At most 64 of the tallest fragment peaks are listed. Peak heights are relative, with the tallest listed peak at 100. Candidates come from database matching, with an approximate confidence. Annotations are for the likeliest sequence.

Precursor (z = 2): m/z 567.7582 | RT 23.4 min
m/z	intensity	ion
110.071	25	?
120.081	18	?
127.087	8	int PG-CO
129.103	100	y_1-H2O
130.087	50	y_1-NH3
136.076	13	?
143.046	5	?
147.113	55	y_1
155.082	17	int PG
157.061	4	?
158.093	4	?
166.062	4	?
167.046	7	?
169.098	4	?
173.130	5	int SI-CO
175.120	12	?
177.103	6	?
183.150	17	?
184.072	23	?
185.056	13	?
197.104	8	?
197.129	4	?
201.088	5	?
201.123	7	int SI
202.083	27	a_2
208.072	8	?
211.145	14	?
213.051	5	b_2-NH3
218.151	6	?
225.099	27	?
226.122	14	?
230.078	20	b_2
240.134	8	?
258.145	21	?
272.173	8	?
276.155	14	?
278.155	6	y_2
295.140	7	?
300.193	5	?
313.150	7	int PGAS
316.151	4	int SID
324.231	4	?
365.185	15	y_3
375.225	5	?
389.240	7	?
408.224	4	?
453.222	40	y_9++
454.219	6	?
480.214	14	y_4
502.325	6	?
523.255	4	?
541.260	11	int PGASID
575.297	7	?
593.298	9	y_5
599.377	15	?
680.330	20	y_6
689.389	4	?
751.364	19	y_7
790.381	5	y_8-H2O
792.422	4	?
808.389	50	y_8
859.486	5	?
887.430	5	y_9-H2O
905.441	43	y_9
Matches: {"NDPGASIDSMK": 0.99}
Mods: none | Elemental formula: C45H75N13O19S | Share of listed intensity explained: 59% | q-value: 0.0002

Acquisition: Digestion of the proteins employed trypsin. MS2 fragmentation method: HCD.